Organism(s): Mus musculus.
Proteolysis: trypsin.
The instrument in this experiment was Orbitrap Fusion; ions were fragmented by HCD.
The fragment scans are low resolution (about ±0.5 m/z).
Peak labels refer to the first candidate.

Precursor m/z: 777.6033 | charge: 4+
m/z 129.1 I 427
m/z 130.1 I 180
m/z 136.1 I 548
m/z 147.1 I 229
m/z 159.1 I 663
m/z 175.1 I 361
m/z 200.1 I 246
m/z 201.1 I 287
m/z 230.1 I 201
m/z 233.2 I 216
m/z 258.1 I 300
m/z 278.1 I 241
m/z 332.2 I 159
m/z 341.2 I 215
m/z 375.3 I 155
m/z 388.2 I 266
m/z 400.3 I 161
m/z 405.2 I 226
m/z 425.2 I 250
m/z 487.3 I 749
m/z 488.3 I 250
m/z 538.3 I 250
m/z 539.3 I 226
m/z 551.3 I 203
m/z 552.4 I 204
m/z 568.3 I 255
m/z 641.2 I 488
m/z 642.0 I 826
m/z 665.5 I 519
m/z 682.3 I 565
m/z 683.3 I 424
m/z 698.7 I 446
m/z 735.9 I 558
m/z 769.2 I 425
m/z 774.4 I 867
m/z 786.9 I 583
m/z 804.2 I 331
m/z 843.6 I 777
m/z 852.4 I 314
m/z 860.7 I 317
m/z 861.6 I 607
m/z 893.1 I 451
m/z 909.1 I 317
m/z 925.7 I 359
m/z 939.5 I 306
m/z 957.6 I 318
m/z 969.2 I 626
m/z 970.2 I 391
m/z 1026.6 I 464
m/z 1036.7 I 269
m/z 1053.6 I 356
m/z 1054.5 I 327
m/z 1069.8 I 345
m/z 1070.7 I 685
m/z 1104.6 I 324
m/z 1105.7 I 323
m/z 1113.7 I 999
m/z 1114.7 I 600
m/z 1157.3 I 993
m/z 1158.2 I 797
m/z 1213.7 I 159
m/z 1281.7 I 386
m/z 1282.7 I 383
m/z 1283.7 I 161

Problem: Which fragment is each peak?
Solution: 147.1 y1 | 487.3 y4 | 552.4 y8^2 | 925.7 y15^2 | 969.2 y16^2 | 1026.6 y17^2 | 1113.7 y19^2 | 1157.3 y20^2 | 1213.7 y21^2 | 258.1 b2 | 405.2 b3 | 568.3 b4 | 682.3 b5 | 129.1 y1-H2O | 388.2 b3-NH3 | 551.3 b4-NH3 | 230.1 a2 | 136.1 imm. Y | 159.1 imm. W | 488.3 y4 13C

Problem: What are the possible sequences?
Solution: QEFYNISSSDSEDESGKTPWFWPKDK
Confidence: 99%

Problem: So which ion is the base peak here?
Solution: It is y19^2 at m/z 1113.7: the last 19 residues (SSDSEDESGKTPWFWPKDK), charge 2+.

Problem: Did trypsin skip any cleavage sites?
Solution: The missed-cleavage count is 2, with no cut after K17 and K24.